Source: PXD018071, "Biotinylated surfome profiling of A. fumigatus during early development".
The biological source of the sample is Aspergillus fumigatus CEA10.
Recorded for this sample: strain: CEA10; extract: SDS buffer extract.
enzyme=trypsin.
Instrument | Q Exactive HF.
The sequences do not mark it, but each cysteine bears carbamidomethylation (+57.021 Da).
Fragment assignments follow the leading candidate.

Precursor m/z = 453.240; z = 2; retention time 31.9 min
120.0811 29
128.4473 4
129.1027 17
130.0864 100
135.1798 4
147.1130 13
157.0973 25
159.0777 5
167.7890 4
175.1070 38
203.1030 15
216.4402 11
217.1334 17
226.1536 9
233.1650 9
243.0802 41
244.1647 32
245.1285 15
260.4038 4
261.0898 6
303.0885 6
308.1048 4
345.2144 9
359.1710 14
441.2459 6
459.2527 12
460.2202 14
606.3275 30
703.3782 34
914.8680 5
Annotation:
- 147.11: y1
- 244.16: y2
- 345.21: y3
- 459.25: y4
- 606.33: y5
- 703.38: y6
- 203.10: b2
- 129.10: y1-H2O
- 130.09: y1-NH3
- 226.15: y2-H2O
- 441.25: y4-H2O
- 175.11: a2
- 217.13: internal PF-CO
- 245.13: internal PF
- 359.17: internal PFN
- 460.22: internal TPFN
- 120.08: imm(F)
Rank 1: TTPFNTPK
Probability: 99%
Intensity explained: 76%
Backbone bonds with an ion: 6 of 7
Source protein: 60S ribosomal protein L36 (KXV57_001530, A0A9P8NME0)
Order not fixed by the main ion series: none